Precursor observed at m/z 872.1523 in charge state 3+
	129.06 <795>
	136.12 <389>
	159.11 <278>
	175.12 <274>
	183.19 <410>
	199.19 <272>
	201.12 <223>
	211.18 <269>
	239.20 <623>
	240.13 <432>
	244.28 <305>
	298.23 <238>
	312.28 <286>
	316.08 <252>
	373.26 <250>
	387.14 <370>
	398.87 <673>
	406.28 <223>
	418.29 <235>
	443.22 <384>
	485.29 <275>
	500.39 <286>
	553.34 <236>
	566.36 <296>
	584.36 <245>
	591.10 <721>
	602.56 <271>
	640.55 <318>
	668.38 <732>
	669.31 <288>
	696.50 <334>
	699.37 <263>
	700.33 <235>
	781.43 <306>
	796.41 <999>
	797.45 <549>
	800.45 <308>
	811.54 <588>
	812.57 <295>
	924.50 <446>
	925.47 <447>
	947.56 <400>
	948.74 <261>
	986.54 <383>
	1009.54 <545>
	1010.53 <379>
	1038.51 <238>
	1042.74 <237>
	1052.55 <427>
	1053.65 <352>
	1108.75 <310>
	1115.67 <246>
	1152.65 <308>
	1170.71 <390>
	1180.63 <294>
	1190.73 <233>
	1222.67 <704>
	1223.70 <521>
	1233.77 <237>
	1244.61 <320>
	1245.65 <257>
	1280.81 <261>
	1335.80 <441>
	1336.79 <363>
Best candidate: GGRVNIVDLQQVINVDLIHIENR
Match probability: 0.99
Modifications: none
Formula: C113H192N36O35
Precursor mass error: -0.0 ppm
Intensity explained: 41%
Source protein: E3 UFM1-protein ligase 1 (UFL1, O94874)
Protein positions: 74-96
Measured neutral mass: 2613.435 Da
Order not fixed by the main ion series: G1-R3, V4-V7, D16-L17, E21-N22
Marked peaks: 136.12 b3++, 175.12 y1, 406.28 b8++, 418.29 y3, 591.10 b11++, 640.55 b12++, 668.38 y5, 669.31 y5 M+1, 696.50 b7, 781.43 y6, 811.54 b8, 812.57 b8 M+1, 924.50 b9, 1009.54 y8, 1010.53 y8 M+1, 1042.74 b19++, 1052.55 b10, 1053.65 b10 M+1, 1108.75 y9, 1180.63 b11, 1222.67 y10, 1223.70 y10 M+1, 1335.80 y11, 1336.79 y11 M+1

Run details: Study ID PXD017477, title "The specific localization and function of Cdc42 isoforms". The analysed material came from Homo sapiens. Sample conditions: strain: HEK; material: cell lysate; extract: GFP-Trap immunoprecipitation, on-bead trypsin/LysC digest; time: 2 days after transfection. Digestion: trypsin. The instrument in this experiment was Orbitrap Fusion; ions were fragmented by HCD. Expect fragment mass errors of up to 0.5 m/z.